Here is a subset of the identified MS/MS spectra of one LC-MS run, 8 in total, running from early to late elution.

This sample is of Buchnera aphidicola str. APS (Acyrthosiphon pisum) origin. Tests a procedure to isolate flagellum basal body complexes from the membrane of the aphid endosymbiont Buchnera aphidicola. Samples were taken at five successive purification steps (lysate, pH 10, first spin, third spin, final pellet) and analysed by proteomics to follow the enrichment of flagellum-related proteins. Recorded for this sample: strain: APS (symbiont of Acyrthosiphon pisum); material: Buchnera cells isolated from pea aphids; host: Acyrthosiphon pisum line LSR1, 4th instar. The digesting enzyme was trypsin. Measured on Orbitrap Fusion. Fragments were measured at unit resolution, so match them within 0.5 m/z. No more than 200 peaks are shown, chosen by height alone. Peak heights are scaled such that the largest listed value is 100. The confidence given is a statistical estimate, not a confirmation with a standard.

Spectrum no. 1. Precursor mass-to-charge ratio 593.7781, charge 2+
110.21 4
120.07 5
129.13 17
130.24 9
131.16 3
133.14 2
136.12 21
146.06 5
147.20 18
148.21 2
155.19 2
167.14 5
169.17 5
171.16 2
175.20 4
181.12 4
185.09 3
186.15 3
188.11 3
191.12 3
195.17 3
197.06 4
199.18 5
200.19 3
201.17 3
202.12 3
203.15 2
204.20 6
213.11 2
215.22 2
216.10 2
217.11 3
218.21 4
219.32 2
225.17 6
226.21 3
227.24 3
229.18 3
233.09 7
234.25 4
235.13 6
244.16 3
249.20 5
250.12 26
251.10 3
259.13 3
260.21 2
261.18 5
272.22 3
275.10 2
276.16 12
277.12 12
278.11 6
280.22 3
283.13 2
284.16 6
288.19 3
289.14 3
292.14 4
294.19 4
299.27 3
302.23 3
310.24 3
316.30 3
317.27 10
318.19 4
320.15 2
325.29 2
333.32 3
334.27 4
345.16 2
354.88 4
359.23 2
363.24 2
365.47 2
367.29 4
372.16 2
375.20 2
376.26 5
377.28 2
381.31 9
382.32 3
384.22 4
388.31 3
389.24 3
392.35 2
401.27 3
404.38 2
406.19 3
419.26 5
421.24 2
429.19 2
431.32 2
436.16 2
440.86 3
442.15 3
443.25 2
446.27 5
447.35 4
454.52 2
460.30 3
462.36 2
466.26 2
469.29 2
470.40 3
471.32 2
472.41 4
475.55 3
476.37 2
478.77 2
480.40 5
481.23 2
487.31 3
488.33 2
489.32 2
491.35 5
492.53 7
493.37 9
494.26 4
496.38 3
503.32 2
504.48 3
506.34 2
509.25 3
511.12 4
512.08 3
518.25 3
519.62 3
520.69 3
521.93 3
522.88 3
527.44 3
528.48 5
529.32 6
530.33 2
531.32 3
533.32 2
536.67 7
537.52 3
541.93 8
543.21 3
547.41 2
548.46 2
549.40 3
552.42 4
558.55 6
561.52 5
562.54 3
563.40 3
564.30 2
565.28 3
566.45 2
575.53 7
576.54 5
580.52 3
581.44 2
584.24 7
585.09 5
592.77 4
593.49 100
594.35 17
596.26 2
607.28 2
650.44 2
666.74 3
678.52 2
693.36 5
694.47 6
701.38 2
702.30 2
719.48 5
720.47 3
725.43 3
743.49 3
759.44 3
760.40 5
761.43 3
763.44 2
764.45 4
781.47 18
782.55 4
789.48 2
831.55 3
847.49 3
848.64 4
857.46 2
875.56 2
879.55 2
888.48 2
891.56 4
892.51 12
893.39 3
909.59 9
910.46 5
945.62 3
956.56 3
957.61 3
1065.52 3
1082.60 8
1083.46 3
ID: NYQSNAQSFK
Certainty: confident, 99%
Molecular formula: C51H75N15O18 | Precursor mass error: +0.2 ppm | Backbone bonds with an ion: 7 of 9
Explained peaks: 147.20 -> y1 +K | 294.19 -> y2 +F | 381.31 -> y3 +S | 694.47 -> y6 +NAQ | 781.47 -> y7 +S | 909.59 -> y8 +Q | 406.19 -> b3 +NYQ | 493.37 -> b4 +S | 607.28 -> b5 +N | 129.13 -> y1-H2O | 276.16 -> y2-H2O | 892.51 -> y8-NH3 | 261.18 -> b2-NH3 | 389.24 -> b3-NH3 | 250.12 -> a2 | 120.07 -> imm(F) | 136.12 -> imm(Y) | 382.32 -> y3 isotope | 782.55 -> y7 isotope | 910.46 -> y8 isotope

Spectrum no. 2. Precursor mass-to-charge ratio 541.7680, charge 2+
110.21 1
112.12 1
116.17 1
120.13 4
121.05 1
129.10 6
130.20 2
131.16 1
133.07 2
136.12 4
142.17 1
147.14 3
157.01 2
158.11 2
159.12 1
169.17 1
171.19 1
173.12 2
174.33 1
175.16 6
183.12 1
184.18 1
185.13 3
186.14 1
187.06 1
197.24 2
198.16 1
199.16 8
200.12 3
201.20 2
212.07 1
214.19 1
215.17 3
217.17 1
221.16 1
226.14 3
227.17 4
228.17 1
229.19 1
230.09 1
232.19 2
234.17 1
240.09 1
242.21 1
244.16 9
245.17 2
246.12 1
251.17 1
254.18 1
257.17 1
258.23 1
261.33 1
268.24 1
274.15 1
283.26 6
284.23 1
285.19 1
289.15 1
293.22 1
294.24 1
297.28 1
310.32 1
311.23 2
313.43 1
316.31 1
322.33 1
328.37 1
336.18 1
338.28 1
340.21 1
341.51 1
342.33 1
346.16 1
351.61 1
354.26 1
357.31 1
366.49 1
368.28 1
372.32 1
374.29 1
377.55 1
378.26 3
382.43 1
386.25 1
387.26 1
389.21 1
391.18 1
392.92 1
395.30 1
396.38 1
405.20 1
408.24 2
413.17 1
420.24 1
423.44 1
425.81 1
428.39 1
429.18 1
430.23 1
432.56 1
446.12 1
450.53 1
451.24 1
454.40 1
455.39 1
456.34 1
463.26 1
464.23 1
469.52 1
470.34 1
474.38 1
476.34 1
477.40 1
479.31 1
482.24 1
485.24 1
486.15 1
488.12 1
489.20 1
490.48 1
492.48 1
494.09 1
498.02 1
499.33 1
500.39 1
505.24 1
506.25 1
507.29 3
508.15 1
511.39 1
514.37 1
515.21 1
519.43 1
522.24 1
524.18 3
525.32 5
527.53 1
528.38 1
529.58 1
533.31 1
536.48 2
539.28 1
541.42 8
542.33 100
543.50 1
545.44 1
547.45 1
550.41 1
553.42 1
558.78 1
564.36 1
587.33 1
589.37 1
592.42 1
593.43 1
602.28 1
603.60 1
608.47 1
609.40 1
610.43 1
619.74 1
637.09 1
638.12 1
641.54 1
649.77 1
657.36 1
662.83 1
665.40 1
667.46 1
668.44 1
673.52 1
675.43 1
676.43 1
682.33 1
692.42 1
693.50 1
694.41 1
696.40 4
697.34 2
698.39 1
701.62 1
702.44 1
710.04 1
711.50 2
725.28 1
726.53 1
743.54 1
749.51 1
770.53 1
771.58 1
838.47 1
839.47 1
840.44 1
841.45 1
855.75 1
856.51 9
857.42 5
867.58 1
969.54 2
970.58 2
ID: ILC[+57.0215]SSNNFK
Certainty: confident, 99%
Molecular formula: C46H75N13O15S | Precursor mass error: -1.1 ppm | Backbone bonds with an ion: 8 of 8
Explained peaks: 147.14 -> y1 +K | 294.24 -> y2 +F | 408.24 -> y3 +N | 522.24 -> y4 +N | 609.40 -> y5 +S | 696.40 -> y6 +S | 856.51 -> y7 +C[+57.0215] | 969.54 -> y8 +L | 227.17 -> b2 +IL | 387.26 -> b3 +C[+57.0215] | 474.38 -> b4 +S | 675.43 -> b6 +SN | 129.10 -> y1-H2O | 657.36 -> b6-H2O | 199.16 -> a2 | 120.13 -> imm(F) | 697.34 -> y6 isotope | 857.42 -> y7 isotope

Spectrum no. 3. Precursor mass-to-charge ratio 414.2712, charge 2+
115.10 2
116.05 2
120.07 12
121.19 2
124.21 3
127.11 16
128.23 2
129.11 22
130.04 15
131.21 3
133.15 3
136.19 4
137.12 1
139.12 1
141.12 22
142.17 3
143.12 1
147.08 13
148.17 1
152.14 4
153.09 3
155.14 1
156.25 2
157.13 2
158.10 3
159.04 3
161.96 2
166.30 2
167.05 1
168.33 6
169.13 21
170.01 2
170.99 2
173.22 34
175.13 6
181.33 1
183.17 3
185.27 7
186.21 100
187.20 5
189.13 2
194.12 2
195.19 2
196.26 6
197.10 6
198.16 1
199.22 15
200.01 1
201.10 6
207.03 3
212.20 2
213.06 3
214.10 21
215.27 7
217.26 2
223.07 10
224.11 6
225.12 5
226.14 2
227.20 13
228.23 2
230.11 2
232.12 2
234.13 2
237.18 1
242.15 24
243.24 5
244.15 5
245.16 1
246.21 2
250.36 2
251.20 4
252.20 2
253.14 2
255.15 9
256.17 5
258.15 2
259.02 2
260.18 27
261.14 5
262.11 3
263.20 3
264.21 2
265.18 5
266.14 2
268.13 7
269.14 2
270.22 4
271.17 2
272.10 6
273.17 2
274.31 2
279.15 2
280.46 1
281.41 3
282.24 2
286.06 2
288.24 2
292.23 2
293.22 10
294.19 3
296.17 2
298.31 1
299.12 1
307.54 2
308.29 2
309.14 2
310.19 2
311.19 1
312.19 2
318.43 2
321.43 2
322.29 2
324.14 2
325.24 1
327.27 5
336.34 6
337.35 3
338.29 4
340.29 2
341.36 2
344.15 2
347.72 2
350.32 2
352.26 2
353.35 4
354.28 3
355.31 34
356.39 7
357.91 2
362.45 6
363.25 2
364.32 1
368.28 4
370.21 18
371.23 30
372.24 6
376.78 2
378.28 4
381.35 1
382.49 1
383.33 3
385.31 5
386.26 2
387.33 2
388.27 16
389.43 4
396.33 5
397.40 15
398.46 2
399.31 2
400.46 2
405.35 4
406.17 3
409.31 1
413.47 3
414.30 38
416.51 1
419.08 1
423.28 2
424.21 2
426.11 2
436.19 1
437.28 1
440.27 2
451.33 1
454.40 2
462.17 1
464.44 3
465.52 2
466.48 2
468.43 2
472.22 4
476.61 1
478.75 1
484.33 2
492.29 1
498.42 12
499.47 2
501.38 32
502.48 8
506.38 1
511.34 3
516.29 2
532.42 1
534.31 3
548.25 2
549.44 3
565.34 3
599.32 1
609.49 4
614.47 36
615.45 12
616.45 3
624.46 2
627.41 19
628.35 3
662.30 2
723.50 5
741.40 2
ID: NVLIQLK
Certainty: probable, 95%
Molecular formula: C38H70N10O10 | Precursor mass error: +0.3 ppm | Backbone bonds with an ion: 5 of 6
Explained peaks: 147.08 -> y1 +K | 260.18 -> y2 +L | 388.27 -> y3 +Q | 501.38 -> y4 +I | 614.47 -> y5 +L | 214.10 -> b2 +NV | 327.27 -> b3 +L | 129.11 -> y1-H2O | 242.15 -> y2-H2O | 370.21 -> y3-H2O | 371.23 -> y3-NH3 | 197.10 -> b2-NH3 | 310.19 -> b3-NH3 | 186.21 -> a2 | 372.24 -> y3-NH3 isotope | 389.43 -> y3 isotope | 502.48 -> y4 isotope | 615.45 -> y5 isotope

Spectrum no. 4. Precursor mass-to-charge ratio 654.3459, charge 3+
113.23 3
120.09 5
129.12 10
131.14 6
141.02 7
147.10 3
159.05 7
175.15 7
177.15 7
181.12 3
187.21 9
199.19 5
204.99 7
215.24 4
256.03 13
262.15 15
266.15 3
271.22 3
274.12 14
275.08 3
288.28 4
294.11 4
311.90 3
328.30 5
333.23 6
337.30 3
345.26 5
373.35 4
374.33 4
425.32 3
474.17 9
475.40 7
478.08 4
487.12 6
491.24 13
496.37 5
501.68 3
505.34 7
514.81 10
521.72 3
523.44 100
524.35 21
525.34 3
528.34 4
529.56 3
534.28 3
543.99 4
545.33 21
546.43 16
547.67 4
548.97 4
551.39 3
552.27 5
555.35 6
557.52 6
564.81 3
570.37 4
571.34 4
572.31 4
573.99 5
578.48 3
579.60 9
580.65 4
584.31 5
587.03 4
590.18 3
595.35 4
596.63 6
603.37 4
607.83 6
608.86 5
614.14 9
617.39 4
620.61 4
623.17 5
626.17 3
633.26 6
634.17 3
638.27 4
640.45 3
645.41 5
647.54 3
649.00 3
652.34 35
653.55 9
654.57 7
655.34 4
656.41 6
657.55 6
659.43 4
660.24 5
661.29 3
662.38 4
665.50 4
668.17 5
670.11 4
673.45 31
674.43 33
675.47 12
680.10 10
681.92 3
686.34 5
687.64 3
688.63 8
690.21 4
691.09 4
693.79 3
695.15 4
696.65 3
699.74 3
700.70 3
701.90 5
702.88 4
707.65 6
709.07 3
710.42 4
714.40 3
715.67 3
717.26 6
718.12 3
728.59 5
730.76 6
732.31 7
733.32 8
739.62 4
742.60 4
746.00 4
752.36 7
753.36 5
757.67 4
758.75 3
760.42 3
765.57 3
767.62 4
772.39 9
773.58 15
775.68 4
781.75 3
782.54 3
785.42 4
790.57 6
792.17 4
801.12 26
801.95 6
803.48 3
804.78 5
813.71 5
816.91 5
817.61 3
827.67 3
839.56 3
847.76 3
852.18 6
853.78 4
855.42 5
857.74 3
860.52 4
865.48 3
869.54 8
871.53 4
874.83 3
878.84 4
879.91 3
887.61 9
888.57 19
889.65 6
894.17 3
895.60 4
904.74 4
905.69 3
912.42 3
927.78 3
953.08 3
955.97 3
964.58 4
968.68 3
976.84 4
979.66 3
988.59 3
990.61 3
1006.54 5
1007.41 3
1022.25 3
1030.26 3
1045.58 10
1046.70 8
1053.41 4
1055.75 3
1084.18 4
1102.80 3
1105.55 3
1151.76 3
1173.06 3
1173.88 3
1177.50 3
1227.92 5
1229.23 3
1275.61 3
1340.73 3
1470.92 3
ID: GFGVPTLIAVHHENDINK
Certainty: confident, 99%
Molecular formula: C88H137N25O26 | Precursor mass error: -0.4 ppm | Backbone bonds with an ion: 8 of 17
Explained peaks: 147.10 -> y1 +K | 374.33 -> y3 +IN | 603.37 -> y5 +ND | 732.31 -> y6 +E | 1006.54 -> y8 +HH | 1105.55 -> y9 +V | 801.12 -> y14^2 | 262.15 -> b3 +GFG | 680.10 -> b13^2 | 129.12 -> y1-H2O | 187.21 -> b2-H2O | 120.09 -> imm(F) | 1007.41 -> y8 isotope

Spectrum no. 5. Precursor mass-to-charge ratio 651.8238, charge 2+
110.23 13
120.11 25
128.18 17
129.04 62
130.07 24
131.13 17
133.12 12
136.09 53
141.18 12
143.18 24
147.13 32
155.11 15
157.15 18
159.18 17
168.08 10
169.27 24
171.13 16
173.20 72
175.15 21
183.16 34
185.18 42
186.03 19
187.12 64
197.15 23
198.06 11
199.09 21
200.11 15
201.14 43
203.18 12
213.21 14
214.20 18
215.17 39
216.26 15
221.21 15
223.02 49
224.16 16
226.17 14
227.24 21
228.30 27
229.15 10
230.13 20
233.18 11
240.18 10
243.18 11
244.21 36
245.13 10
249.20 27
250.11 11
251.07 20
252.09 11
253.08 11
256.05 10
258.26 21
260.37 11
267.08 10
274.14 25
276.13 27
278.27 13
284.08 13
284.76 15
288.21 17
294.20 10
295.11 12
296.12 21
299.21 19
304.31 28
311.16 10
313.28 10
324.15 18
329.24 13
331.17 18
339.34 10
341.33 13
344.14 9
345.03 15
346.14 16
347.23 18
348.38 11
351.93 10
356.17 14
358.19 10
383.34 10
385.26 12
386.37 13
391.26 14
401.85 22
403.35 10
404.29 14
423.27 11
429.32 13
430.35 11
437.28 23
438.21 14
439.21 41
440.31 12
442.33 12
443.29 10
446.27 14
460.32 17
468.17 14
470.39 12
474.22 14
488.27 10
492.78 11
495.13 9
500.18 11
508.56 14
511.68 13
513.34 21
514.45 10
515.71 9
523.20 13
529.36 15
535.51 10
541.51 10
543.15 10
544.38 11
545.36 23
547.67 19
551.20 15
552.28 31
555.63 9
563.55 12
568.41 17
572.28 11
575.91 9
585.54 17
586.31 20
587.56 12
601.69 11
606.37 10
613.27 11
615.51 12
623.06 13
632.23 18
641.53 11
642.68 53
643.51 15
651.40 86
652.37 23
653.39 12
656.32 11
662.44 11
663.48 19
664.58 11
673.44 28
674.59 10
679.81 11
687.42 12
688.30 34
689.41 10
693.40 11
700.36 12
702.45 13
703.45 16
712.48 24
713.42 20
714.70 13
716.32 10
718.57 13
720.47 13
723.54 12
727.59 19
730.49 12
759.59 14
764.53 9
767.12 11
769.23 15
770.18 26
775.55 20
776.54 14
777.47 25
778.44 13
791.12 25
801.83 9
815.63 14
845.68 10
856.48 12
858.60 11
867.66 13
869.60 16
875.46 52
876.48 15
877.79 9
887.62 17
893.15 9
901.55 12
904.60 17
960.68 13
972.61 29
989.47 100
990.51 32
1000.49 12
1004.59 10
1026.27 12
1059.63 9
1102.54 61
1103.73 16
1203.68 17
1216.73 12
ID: VTINYC[+57.0215]IYEK
Certainty: confident, 99%
Molecular formula: C59H91N13O18S | Precursor mass error: +0.4 ppm | Backbone bonds with an ion: 8 of 9
Explained peaks: 147.13 -> y1 +K | 276.13 -> y2 +E | 439.21 -> y3 +Y | 552.28 -> y4 +I | 875.46 -> y6 +YC[+57.0215] | 989.47 -> y7 +N | 1102.54 -> y8 +I | 1203.68 -> y9 +T | 201.14 -> b2 +VT | 129.04 -> y1-H2O | 183.16 -> b2-H2O | 173.20 -> a2 | 642.68 -> p-H2O^2 | 136.09 -> imm(Y) | 440.31 -> y3 isotope | 876.48 -> y6 isotope | 990.51 -> y7 isotope | 1103.73 -> y8 isotope

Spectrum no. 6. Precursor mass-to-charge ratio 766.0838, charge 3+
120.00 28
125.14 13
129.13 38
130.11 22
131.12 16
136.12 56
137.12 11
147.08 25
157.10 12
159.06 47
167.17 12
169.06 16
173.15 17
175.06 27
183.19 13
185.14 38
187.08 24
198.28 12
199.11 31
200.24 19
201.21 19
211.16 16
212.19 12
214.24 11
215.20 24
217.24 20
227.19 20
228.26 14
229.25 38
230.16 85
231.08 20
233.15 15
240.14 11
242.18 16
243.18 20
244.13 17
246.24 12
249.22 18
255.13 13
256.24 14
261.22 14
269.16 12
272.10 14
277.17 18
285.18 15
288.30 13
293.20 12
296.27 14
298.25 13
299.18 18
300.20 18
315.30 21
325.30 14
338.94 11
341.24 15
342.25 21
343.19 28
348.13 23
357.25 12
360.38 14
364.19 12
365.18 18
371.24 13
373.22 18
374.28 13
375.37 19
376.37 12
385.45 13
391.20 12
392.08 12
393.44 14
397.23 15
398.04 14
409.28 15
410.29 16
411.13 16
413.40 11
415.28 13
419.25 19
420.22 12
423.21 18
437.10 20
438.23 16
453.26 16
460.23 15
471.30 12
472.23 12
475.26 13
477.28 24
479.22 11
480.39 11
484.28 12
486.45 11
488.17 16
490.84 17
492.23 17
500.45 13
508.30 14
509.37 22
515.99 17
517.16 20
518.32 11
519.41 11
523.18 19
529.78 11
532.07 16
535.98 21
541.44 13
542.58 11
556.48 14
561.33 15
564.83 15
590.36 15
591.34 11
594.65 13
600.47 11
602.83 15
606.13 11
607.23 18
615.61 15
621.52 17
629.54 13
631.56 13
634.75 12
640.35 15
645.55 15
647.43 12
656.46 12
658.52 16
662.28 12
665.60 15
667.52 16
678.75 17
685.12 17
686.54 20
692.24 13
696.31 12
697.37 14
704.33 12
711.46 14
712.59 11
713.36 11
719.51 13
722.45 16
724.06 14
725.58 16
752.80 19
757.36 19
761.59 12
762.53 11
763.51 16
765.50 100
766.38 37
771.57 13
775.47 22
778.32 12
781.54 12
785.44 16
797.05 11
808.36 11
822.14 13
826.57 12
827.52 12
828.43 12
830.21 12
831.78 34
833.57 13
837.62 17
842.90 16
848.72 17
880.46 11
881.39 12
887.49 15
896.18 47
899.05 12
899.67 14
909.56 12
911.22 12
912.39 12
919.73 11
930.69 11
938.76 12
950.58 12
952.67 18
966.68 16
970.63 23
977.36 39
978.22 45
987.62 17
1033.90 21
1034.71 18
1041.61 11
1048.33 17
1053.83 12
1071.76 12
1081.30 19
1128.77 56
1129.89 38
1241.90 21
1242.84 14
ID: TGALYEGSYLLGTAMARPIIAK
Certainty: probable, 90%
Molecular formula: C104H170N26O30S | Precursor mass error: -0.1 ppm | Backbone bonds with an ion: 10 of 21
Explained peaks: 147.08 -> y1 +K | 541.44 -> y5 | 970.63 -> y9 | 1128.77 -> y11 +GT | 564.83 -> y11^2 | 621.52 -> y12^2 +L | 831.78 -> y16^2 | 896.18 -> y17^2 +E | 977.36 -> y18^2 +Y | 159.06 -> b2 +TG | 230.16 -> b3 +A | 343.19 -> b4 +L | 129.13 -> y1-H2O | 136.12 -> imm(Y) | 1129.89 -> y11 isotope

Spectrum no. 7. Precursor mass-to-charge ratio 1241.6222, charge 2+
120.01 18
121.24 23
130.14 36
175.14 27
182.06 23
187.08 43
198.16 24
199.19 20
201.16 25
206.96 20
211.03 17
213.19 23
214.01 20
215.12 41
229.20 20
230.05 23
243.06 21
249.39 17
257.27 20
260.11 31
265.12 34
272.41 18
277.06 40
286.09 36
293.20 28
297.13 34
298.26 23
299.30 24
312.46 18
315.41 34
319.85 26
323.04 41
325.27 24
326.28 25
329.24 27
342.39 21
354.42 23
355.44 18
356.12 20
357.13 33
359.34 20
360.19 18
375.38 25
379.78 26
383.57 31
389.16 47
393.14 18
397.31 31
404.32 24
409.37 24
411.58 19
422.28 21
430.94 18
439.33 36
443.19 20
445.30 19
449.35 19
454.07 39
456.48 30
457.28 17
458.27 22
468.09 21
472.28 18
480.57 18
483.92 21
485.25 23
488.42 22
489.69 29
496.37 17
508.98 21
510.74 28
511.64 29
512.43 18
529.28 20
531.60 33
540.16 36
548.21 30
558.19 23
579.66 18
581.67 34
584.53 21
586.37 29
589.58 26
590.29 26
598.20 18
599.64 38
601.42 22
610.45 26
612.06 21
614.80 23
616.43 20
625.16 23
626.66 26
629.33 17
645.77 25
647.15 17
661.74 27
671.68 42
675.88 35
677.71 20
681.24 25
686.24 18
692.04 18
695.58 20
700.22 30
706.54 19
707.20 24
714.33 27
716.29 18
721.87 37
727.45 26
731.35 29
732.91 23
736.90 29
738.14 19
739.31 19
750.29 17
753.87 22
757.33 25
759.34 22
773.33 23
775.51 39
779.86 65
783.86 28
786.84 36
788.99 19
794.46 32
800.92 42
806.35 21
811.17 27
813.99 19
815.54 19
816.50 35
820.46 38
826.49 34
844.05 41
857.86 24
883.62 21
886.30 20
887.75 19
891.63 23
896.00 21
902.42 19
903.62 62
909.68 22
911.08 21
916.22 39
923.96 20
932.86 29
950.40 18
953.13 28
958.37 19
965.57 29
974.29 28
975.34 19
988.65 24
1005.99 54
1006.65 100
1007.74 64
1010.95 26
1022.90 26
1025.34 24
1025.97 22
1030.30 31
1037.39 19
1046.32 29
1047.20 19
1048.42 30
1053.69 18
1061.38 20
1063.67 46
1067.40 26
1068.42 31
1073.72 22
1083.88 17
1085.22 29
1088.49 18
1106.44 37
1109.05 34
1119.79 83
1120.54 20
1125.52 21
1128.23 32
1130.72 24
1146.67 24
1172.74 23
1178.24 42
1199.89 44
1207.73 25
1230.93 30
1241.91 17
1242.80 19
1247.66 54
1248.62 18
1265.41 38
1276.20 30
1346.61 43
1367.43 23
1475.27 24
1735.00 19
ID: DVAINGSGFFQVQLPDGNIAYTR
Certainty: confident, 99%
Molecular formula: C111H168N30O35 | Precursor mass error: +0.4 ppm | Backbone bonds with an ion: 10 of 22
Explained peaks: 175.14 -> y1 +R | 439.33 -> y3 +YT | 794.46 -> y7 | 1006.65 -> y9 +PD | 1119.79 -> y10 +L | 1247.66 -> y11 +Q | 1346.61 -> y12 +V | 215.12 -> b2 +DV | 286.09 -> b3 +A | 714.33 -> b8 | 496.37 -> b5-NH3 | 187.08 -> a2 | 485.25 -> a5 | 629.33 -> a7 | 120.01 -> imm(F) | 1007.74 -> y9 isotope | 1248.62 -> y11 isotope

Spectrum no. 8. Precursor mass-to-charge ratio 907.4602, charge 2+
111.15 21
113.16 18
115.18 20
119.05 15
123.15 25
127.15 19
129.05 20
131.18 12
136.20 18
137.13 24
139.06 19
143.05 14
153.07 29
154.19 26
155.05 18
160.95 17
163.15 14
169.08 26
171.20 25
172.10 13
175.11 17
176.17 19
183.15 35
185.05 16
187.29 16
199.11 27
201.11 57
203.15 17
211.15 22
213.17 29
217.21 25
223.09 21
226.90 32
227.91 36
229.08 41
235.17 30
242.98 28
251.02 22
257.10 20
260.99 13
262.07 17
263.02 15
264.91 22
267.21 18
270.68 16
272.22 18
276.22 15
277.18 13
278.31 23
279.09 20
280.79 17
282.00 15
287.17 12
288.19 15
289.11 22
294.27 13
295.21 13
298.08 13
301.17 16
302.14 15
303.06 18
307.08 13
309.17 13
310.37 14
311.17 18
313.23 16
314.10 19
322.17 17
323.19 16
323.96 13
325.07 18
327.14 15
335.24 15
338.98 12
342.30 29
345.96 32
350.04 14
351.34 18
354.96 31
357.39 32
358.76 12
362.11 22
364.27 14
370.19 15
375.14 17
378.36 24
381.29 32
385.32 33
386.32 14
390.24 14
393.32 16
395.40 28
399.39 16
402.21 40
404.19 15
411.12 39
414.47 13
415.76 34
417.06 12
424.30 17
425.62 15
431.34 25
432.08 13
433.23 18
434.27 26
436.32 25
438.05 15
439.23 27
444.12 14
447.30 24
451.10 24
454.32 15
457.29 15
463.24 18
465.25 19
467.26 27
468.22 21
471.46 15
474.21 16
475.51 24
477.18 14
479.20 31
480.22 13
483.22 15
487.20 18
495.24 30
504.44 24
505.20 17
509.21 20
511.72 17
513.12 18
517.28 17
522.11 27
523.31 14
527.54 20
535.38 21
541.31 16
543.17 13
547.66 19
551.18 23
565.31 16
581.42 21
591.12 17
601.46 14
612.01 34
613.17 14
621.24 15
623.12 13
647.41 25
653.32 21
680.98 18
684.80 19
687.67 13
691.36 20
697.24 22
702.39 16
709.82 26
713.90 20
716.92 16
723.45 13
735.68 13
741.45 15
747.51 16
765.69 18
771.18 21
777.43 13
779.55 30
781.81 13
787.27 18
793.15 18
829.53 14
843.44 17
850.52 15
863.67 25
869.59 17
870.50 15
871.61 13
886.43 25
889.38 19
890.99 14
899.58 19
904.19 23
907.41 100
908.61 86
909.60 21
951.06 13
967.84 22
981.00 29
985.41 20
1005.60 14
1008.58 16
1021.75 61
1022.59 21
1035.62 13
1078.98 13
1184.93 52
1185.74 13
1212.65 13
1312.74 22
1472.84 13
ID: DILC[+57.0215]QYIEYITNIR
Certainty: confident, 98%
Molecular formula: C81H128N20O25S | Precursor mass error: -1.2 ppm | Backbone bonds with an ion: 9 of 13
Explained peaks: 175.11 -> y1 +R | 288.19 -> y2 +I | 402.21 -> y3 +N | 779.55 -> y6 +YIT | 1021.75 -> y8 +IE | 1184.93 -> y9 +Y | 1312.74 -> y10 +Q | 1472.84 -> y11 +C[+57.0215] | 229.08 -> b2 +DI | 342.30 -> b3 +L | 1035.62 -> b8 | 211.15 -> b2-H2O | 201.11 -> a2 | 136.20 -> imm(Y) | 1022.59 -> y8 isotope | 1185.74 -> y9 isotope